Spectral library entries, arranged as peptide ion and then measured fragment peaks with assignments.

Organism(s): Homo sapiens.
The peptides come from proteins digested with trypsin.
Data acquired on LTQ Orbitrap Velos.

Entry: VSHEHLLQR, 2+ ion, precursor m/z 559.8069
(84.081,11)
(86.097,12) L/I immonium
(101.071,4) Q immonium
(110.072,100) H immonium
(129.102,9)
(130.087,4)
(130.097,6)
(147.113,8)
(159.112,6) a2
(175.119,40) y1
(197.103,6) internal SH-CO
(197.128,7)
(223.154,7) internal HL-CO
(225.098,31) internal SH
(239.113,13) internal HE-CO
(246.180,9)
(249.097,17) internal HE-H2O
(251.150,10) internal HL
(262.165,6)
(267.108,26) internal HE
(286.152,6) y2-NH3
(288.145,13)
(296.196,16)
(303.176,10) y2
(306.156,18) b3-H2O
(324.166,18) b3
(333.192,10)
(345.249,6)
(346.222,7)
(354.139,12) internal SHE
(380.192,8) internal EHL
(386.156,9)
(416.260,21) y3
(448.741,4)
(466.755,26) y7²⁺
(510.270,18) y8²⁺
(529.345,31) y4
(666.403,83) y5
(777.438,7) y6-H2O
(795.446,50) y6
Match confidence: confident

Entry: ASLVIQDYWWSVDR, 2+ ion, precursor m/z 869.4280
(120.080,28)
(129.101,8)
(131.070,6)
(147.100,7)
(159.091,9) W immonium
(167.080,6)
(175.119,59) y1
(185.164,24) internal LV-CO
(210.022,6)
(213.158,6) internal LV
(226.154,26)
(244.092,9) internal QD
(244.165,15) a3
(254.149,100) b3-H2O
(258.093,7)
(272.160,50) b3
(290.147,7) y2
(323.207,38)
(340.186,10)
(343.230,11)
(355.141,8)
(371.228,25) b4
(407.154,8) internal QDY
(476.248,13) y4
(523.230,10)
(566.365,53)
(662.321,13) y5
(663.335,10)
(713.444,19)
(749.327,10)
(848.404,13) y6
(862.411,9)
(1011.467,43) y7
(1126.497,22) y8
(1237.537,14) y9-NH3
(1254.529,31)
(1255.561,31)
(1256.586,11)
(1367.632,35) y10
(1368.648,37)
Match confidence: fairly confident

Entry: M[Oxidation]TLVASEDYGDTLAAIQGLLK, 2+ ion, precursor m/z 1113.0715
(185.091,14) b2-CH4SO
(211.144,12)
(226.119,18)
(245.077,22) internal ED
(249.090,100) b2
(260.197,15) y2
(298.175,15) b3-CH4SO
(299.171,14) internal IQG
(316.168,12)
(318.148,16)
(334.179,13) a3
(340.160,19)
(344.166,20) b3-H2O
(362.174,64) b3
(372.155,17)
(394.311,16)
(399.056,15)
(412.321,30)
(416.182,13)
(430.303,17) y4
(448.341,27)
(453.246,18)
(461.243,17) b4
(501.197,23)
(541.332,13) y5-NH3
(542.078,35)
(558.363,22) y5
(561.374,16)
(579.384,17)
(597.391,11)
(615.405,24)
(671.123,13)
(671.448,20) y6
(712.435,28)
(742.479,22) y7
(813.517,13) y8
(1027.651,11) y10
(1199.701,15) y12
(1279.729,17)
(1764.908,14) y17
Match confidence: confident